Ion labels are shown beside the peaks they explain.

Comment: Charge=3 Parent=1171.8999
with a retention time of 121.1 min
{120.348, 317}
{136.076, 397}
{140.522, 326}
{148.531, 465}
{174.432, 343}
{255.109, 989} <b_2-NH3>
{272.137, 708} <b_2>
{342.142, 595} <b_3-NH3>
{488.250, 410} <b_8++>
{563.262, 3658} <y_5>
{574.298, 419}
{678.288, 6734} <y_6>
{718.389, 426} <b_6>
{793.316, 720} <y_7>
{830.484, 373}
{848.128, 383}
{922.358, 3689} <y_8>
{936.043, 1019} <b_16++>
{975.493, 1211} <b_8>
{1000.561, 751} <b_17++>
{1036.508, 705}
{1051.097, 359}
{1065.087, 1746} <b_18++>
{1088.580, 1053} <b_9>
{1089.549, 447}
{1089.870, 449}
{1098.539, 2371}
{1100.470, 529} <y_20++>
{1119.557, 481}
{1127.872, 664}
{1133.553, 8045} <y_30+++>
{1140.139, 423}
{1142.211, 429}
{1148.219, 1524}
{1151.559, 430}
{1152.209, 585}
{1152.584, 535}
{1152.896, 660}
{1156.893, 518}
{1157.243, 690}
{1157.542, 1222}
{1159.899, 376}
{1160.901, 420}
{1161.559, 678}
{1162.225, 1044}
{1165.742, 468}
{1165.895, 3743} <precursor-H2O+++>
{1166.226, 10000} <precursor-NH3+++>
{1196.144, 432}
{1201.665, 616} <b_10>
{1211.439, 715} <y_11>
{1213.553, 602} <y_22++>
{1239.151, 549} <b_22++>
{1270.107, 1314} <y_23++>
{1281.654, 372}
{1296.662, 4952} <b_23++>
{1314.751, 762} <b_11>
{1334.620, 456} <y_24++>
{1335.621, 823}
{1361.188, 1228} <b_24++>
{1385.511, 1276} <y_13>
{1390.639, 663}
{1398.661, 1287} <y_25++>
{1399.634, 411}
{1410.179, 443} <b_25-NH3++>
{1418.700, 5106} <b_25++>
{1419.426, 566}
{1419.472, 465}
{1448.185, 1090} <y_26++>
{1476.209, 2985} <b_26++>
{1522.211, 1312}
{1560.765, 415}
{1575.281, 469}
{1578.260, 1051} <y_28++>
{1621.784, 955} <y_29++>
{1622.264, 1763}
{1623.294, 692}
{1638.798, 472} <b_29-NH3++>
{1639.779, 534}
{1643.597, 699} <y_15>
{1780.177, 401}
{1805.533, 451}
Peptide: DRSLFVQELLLSTLVREESSSSDEDDRGEMA (confidence 0.99)
PTMs: none; Molecular formula: C145H237N41O58S; Calculated monoisotopic mass: 3512.6577 Da; Precursor mass error: +5.7 ppm; Intensity explained: 72%; Neutral mass: 3512.678 Da

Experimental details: Protease used: Asp-N. MS instrument: Orbitrap Exploris 480 | fragmentation: HCD.